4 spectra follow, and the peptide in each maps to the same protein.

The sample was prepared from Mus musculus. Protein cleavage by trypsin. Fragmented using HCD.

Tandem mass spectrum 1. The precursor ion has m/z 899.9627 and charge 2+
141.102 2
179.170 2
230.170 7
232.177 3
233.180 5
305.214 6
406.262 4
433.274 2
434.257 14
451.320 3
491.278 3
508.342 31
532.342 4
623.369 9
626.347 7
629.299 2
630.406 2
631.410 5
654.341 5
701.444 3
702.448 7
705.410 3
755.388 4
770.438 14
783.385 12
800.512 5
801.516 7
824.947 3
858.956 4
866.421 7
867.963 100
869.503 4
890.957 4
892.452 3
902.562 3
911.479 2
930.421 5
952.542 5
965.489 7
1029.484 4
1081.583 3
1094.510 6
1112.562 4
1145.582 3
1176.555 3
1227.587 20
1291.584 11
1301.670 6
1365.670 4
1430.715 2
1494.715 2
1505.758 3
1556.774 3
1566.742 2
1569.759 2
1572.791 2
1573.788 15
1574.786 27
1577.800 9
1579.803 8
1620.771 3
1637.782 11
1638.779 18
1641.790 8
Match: [TMTpro]-EGYEM[Oxidation]VFDGK[TMTpro]
Reliability: secure
Alternatives: nothing close
Annotation: 305.214 whole tag, 406.262 a1, 434.257 b1, 451.320 y1, 491.278 b2, 508.342 y2, 623.369 y3, 626.347 a3, 654.341 b3, 755.388 a4, 770.438 y4, 783.385 b4, 866.421 b5-CH4SO, 867.963 p-CH4SO++, 869.503 y5, 890.957 p-H2O++, 930.421 b5, 952.542 y6-CH4SO, 965.489 b6-CH4SO, 1029.484 b6, 1081.583 y7-CH4SO, 1112.562 b7-CH4SO, 1145.582 y7, 1176.555 b7, 1227.587 b8-CH4SO, 1291.584 b8, 1301.670 y9-CH4SO, 1365.670 y9

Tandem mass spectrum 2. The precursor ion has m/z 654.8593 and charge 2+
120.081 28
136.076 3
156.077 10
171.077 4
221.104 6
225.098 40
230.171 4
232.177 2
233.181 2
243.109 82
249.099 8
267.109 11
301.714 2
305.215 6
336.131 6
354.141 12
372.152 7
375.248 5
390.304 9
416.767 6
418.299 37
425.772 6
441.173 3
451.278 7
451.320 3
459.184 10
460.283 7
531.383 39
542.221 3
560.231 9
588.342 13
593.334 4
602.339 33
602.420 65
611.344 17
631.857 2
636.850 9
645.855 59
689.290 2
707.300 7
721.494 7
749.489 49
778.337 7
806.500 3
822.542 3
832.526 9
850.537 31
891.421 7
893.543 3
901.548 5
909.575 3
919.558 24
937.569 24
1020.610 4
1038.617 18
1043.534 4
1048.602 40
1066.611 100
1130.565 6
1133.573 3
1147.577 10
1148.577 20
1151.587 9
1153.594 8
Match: [TMTpro]-LIAFTSEHS
Reliability: secure
Alternatives: nothing close
Annotation: 120.081 imm. F, 225.098 y2-H2O, 243.109 y2, 249.099 internal EH-H2O, 267.109 internal EH, 305.215 whole tag, 354.141 y3-H2O, 372.152 y3, 390.304 a1, 418.299 b1, 441.173 y4-H2O, 459.184 y4, 531.383 b2, 542.221 y5-H2O, 560.231 y5, 593.334 b8-H2O++, 602.339 b8++, 602.420 b3, 645.855 p-H2O++, 689.290 y6-H2O, 707.300 y6, 721.494 a4, 749.489 b4, 778.337 y7, 822.542 a5, 832.526 b5-H2O, 850.537 b5, 891.421 y8, 909.575 a6, 919.558 b6-H2O, 937.569 b6, 1038.617 a7, 1048.602 b7-H2O, 1066.611 b7

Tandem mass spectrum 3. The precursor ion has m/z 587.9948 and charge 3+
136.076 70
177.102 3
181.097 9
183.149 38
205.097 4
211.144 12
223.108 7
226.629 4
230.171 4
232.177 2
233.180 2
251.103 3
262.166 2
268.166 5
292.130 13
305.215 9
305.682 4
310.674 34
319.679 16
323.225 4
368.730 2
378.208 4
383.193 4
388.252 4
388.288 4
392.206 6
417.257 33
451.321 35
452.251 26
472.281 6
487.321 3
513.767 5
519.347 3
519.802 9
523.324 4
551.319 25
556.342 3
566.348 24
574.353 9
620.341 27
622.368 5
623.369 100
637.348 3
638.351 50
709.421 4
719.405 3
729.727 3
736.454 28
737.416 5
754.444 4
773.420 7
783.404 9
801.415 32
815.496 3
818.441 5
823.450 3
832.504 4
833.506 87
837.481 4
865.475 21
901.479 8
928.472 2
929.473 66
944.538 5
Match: [TMTpro]-M[Oxidation]VSYQPLGDK[TMTpro]
Reliability: secure
Alternatives: nothing close
Annotation: 136.076 imm. Y, 183.149 internal PL-CO, 211.144 internal PL, 223.108 internal SY-CO, 251.103 internal SY, 268.166 internal PLG, 292.130 internal YQ, 305.215 whole tag, 368.730 y4++, 383.193 internal PLGD, 417.257 y5++, 451.321 y1, 452.251 b1, 472.281 y6-H2O++, 487.321 b2-CH4SO, 523.324 a2, 551.319 b2, 566.348 y2, 574.353 b3-CH4SO, 620.341 b3-H2O, 623.369 y3, 638.351 b3, 736.454 y4, 737.416 b4-CH4SO, 773.420 a4, 783.404 b4-H2O, 801.415 b4, 815.496 y5-H2O, 833.506 y5, 865.475 b5-CH4SO, 901.479 a5, 929.473 b5, 944.538 y6-NH3

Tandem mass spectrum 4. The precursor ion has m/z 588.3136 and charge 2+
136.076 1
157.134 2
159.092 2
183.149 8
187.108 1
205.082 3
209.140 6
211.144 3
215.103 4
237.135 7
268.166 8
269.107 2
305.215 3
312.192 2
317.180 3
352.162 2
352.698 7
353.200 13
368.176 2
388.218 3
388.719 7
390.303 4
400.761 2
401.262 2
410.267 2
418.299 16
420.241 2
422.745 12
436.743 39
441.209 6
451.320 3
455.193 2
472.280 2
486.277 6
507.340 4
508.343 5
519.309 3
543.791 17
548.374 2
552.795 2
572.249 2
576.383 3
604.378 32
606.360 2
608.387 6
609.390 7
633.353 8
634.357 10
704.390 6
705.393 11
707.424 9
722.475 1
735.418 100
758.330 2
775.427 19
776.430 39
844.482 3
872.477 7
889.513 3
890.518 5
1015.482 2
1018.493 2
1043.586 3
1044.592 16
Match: [TMTpro]-IWMHVDA
Reliability: secure
Alternatives: nothing close
Annotation: 159.092 imm. W, 187.108 internal VD-CO, 205.082 y2, 209.140 internal HV-CO, 215.103 internal VD, 237.135 internal HV, 269.107 internal MH, 305.215 whole tag, 352.162 internal HVD, 368.176 internal MHV, 390.303 a1, 418.299 b1, 436.743 b4++, 441.209 y4, 486.277 b5++, 543.791 b6++, 572.249 y5, 576.383 a2, 604.378 b2, 707.424 a3, 735.418 b3, 758.330 y6, 844.482 a4, 872.477 b4

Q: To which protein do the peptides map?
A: Glutamate decarboxylase 2 (Gad2, P48320).

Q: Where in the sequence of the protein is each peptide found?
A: LIAFTSEHS (273-281), IWMHVDA (359-365), EGYEMVFDGK (489-498), MVSYQPLGDK (544-553).

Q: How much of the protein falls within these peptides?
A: Together they cover 36 out of 585 residues (6%).